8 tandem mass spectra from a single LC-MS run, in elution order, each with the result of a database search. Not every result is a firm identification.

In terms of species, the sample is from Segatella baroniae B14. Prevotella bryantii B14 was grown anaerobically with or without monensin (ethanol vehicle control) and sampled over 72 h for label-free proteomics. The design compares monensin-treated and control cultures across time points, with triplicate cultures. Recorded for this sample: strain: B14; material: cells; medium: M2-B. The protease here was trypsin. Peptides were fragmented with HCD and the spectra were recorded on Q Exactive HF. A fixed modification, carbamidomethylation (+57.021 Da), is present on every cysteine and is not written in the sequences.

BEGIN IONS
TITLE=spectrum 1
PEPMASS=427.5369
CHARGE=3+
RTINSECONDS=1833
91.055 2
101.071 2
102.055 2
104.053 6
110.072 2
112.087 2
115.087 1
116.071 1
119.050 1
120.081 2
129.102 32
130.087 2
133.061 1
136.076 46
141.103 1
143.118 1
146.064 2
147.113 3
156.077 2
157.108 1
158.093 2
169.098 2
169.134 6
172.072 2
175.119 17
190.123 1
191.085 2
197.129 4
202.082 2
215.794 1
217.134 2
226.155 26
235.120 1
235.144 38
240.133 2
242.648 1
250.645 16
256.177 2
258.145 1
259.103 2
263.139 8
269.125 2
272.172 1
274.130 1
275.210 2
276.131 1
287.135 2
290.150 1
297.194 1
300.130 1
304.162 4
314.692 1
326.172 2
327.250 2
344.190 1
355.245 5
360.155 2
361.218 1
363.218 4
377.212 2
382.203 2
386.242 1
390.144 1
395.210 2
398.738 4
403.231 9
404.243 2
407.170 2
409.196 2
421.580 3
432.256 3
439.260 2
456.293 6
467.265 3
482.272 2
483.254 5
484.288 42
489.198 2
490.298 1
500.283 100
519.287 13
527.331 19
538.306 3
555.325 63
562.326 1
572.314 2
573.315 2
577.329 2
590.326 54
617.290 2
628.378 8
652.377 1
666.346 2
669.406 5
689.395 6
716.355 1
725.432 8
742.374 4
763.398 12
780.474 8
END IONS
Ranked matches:
  MSNGQPFDEKK (0.90)
Peak assignments:
- 147.113: y1
- 275.210: y2
- 666.346: y5
- 763.398: y6
- 382.203: y6^2
- 390.144: b4
- 129.102: y1-18
- 130.087: y1-17
- 386.242: y3-18
- 191.085: a2
- 101.071: imm(Q)
- 102.055: imm(E)
- 104.053: imm(M)
- 120.081: imm(F)
Probably mixed in: RVVEAPKPVER, 3+, precursor 427.25. Ions: y1 175.119, b2 256.177, y2 304.162, b3 355.245, y3 403.231, b4 484.288, y4 500.283, b5 555.325, y5 628.378, b6 652.377, y6 725.432, b7 780.474

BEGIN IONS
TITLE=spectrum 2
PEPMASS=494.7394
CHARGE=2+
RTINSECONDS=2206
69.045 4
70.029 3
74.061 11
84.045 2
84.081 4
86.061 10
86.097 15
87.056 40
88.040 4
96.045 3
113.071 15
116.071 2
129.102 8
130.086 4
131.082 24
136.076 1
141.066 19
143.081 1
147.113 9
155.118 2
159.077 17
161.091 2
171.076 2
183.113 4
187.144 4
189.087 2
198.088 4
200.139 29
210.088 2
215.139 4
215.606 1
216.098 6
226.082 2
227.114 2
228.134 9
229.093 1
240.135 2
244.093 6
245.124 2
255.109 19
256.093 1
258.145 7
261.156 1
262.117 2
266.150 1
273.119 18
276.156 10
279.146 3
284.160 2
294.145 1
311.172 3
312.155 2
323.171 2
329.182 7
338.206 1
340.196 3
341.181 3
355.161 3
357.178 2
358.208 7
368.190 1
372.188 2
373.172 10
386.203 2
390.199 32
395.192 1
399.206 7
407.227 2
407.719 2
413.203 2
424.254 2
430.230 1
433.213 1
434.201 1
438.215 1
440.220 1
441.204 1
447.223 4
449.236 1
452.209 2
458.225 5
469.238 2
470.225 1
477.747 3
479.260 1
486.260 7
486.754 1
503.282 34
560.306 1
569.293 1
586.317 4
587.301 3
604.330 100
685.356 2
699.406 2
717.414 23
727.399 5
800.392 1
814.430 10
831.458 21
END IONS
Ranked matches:
  STTGYFANK (0.90)
Peak assignments:
- 147.113: y1
- 261.156: y2
- 479.260: y4
- 240.135: y4^2
- 800.392: y7
- 189.087: b2
- 129.102: y1-18
- 130.086: y1-17
- 171.076: b2-18
- 161.091: a2
- 74.061: imm(T)
- 84.081: imm(K-17)
- 87.056: imm(N)
- 136.076: imm(Y)
Probably mixed in: GTNITLNEK, 2+, precursor 495.27. Ions: b2 159.077, b3 273.119, y2 276.156, b4 386.203, y3 390.199, y4 503.282, y5 604.330, y6 717.414, y7 831.458

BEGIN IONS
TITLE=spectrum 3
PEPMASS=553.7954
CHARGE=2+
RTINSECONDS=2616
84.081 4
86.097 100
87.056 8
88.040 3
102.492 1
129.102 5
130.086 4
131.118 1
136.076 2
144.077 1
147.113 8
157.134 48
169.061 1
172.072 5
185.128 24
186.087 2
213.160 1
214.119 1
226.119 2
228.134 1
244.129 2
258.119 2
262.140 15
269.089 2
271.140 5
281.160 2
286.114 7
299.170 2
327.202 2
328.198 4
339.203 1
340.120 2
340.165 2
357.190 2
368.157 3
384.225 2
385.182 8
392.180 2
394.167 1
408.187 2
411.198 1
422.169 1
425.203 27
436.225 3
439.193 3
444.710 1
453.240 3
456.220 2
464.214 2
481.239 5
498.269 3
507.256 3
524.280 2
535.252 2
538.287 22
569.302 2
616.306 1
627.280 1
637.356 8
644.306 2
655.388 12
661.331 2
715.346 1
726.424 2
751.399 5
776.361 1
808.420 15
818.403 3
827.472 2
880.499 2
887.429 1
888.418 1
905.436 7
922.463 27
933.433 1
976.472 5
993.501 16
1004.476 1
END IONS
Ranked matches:
  LANGNVLYDK (0.99)
Peak assignments:
- 147.113: y1
- 262.140: y2
- 425.203: y3
- 538.287: y4
- 637.356: y5
- 751.399: y6
- 808.420: y7
- 922.463: y8
- 993.501: y9
- 185.128: b2
- 299.170: b3
- 569.302: b6
- 129.102: y1-18
- 130.086: y1-17
- 244.129: y2-18
- 905.436: y8-17
- 976.472: y9-17
- 281.160: b3-18
- 157.134: a2
- 144.077: internal-NG-28
- 172.072: internal-NG
- 186.087: internal-AN
- 213.160: internal-VL
- 214.119: internal-NV
- 271.140: internal-GNV
- 286.114: internal-NGN
- 327.202: internal-NVL
- 384.225: internal-GNVL
- 385.182: internal-NGNV
- 392.180: internal-LYD
- 84.081: imm(K-17)
- 86.097: imm(L/I)
- 87.056: imm(N)
- 88.040: imm(D)
- 136.076: imm(Y)

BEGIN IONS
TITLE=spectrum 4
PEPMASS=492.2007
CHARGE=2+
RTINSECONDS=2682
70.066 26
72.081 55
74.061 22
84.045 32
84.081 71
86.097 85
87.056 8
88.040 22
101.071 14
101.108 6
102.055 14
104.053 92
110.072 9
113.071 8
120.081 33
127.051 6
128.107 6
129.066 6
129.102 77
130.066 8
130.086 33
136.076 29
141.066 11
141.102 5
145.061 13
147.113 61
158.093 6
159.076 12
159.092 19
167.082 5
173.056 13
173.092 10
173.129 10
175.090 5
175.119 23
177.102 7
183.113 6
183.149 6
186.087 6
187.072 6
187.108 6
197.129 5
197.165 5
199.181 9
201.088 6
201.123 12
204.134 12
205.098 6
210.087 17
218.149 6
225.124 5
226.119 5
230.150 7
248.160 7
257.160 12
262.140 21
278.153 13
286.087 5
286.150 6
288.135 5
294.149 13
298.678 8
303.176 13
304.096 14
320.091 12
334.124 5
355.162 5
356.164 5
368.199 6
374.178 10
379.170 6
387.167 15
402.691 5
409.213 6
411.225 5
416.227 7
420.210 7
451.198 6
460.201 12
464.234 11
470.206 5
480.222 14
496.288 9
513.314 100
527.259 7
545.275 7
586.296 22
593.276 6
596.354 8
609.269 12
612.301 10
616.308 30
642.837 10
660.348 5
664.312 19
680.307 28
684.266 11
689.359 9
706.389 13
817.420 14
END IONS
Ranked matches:
  DGMAEWM[+15.9949]K (0.70)
  DGM[+15.9949]AEWMK (0.30)
Too few site-determining ions to place the modification firmly.
Peak assignments, assuming the first:
- 147.113: y1
- 294.149: y2
- 609.269: y4
- 680.307: y5
- 173.056: b2
- 304.096: b3
- 129.102: y1-18
- 130.086: y1-17
- 230.150: y2-64
- 416.227: y3-64
- 545.275: y4-64
- 616.308: y5-64
- 286.087: b3-18
- 88.040: a1
- 145.061: a2
- 460.201: precursor-64^2
- 387.167: internal-AEW
- 84.045: imm(E-18)
- 84.081: imm(K-17)
- 101.108: imm(K)
- 102.055: imm(E)
- 104.053: imm(M)
- 159.092: imm(W)

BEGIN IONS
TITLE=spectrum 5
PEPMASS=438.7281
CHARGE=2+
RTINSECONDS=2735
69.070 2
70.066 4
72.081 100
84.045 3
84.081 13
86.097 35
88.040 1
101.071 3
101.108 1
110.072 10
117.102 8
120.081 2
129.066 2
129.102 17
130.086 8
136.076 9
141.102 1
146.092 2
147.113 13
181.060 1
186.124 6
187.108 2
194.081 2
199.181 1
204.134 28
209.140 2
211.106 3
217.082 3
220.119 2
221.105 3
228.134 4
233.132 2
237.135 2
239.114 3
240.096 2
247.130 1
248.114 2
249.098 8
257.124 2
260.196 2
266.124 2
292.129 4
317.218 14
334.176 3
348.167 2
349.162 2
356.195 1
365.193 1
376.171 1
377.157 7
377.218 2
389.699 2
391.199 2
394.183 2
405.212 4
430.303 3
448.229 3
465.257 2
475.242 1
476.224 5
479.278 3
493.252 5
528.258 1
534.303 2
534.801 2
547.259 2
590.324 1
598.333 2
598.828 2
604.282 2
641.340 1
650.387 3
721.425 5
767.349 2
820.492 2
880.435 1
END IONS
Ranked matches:
  DEQMILK (0.80)
Peak assignments:
- 147.113: y1
- 260.196: y2
- 129.102: y1-18
- 130.086: y1-17
- 88.040: a1
- 217.082: a2
- 84.045: imm(E-18)
- 84.081: imm(K-17)
- 86.097: imm(L/I)
- 101.071: imm(Q)
- 101.108: imm(K)
Probably mixed in: VQQHVAGYIIGK, 3+, precursor 438.25. Ions: y2 204.134, b2 228.134, y3 317.218, b3 356.195, y4 430.303, b4 493.252, y6 650.387, y7 721.425, y8 820.492

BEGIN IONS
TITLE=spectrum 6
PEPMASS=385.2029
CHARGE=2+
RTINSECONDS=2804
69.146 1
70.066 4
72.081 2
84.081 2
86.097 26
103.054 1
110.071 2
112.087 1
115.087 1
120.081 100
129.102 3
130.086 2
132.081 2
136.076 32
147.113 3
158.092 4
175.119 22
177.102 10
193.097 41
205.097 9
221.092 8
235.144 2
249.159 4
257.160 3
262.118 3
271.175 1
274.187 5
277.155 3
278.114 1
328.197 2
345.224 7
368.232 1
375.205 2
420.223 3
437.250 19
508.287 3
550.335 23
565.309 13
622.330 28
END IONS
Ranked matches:
  FGGYGLR (0.99)
Peak assignments:
- 175.119: y1
- 345.224: y3
- 508.287: y4
- 565.309: y5
- 622.330: y6
- 205.097: b2
- 262.118: b3
- 158.092: y1-17
- 271.175: y2-17
- 328.197: y3-17
- 177.102: a2
- 193.097: internal-GY-28
- 221.092: internal-GY
- 278.114: internal-GGY
- 86.097: imm(L/I)
- 112.087: imm(R-17)
- 120.081: imm(F)
- 136.076: imm(Y)

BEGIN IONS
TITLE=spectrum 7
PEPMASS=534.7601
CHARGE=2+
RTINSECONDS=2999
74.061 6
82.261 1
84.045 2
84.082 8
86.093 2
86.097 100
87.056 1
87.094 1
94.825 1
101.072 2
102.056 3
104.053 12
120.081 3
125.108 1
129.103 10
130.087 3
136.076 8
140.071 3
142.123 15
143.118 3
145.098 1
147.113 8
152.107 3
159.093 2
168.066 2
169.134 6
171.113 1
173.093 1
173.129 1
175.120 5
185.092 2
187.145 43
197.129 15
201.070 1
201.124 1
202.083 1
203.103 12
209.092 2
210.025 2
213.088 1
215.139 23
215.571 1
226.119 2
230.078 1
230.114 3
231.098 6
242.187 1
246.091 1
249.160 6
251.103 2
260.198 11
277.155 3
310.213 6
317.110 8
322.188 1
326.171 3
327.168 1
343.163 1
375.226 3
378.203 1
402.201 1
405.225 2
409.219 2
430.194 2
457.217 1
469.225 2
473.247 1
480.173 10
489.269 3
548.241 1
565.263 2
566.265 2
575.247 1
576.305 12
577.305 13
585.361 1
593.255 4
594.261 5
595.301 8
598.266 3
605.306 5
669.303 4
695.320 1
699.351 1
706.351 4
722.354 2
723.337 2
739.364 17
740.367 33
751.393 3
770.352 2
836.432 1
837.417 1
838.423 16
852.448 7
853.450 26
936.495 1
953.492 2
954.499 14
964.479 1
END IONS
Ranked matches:
  TESGVWAYR (0.90)
Peak assignments:
- 175.120: y1
- 409.219: y3
- 595.301: y4
- 751.393: y6
- 838.423: y7
- 231.098: b2
- 213.088: b2-18
- 74.061: a1
- 203.103: a2
- 84.045: imm(E-18)
- 102.056: imm(E)
- 136.076: imm(Y)
- 159.093: imm(W)
Probably mixed in: ITIYSNDIK, 2+, precursor 533.79. Ions: y1 147.113, b2 215.139, y2 260.198, y3 375.226, y4 489.269, y5 576.305, y6 739.364, y7 852.448, y8 953.492

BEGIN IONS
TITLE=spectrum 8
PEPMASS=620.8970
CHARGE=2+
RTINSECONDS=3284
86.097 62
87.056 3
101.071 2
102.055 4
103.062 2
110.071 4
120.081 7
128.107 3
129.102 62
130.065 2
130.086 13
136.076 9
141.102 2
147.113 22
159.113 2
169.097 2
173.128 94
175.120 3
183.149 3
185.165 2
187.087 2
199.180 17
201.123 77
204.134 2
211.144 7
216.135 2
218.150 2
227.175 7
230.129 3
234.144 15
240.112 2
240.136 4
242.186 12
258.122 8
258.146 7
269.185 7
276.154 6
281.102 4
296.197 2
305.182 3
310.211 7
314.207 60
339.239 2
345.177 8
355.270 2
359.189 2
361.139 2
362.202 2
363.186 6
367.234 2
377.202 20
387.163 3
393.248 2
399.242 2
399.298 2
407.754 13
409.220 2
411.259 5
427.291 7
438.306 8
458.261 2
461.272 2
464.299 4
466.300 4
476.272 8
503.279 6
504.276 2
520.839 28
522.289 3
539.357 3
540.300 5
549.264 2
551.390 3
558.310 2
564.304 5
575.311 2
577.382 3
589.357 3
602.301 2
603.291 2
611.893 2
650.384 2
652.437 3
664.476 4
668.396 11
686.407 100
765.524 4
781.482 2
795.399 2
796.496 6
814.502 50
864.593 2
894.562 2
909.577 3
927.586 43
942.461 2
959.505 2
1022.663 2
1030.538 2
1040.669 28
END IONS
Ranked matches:
  SIIIKPLVTEK (0.99)
Peak assignments:
- 147.113: y1
- 276.154: y2
- 377.202: y3
- 476.272: y4
- 589.357: y5
- 686.407: y6
- 814.502: y7
- 407.754: y7^2
- 927.586: y8
- 464.299: y8^2
- 1040.669: y9
- 520.839: y9^2
- 577.382: y10^2
- 201.123: b2
- 314.207: b3
- 427.291: b4
- 652.437: b6
- 765.524: b7
- 864.593: b8
- 129.102: y1-18
- 130.086: y1-17
- 258.146: y2-18
- 359.189: y3-18
- 458.261: y4-18
- 668.396: y6-18
- 796.496: y7-18
- 399.242: y7-17^2
- 909.577: y8-18
- 1022.663: y9-18
- 296.197: b3-18
- 173.128: a2
- 399.298: a4
- 611.893: precursor-18^2
- 183.149: internal-PL-28
- 199.180: internal-II-28
- 211.144: internal-PL
- 227.175: internal-II
- 242.186: internal-IK
- 310.211: internal-PLV
- 339.239: internal-IKP
- 355.270: internal-IIK
- 411.259: internal-PLVT
- 438.306: internal-KPLV
- 540.300: internal-PLVTE
- 86.097: imm(L/I)
- 102.055: imm(E)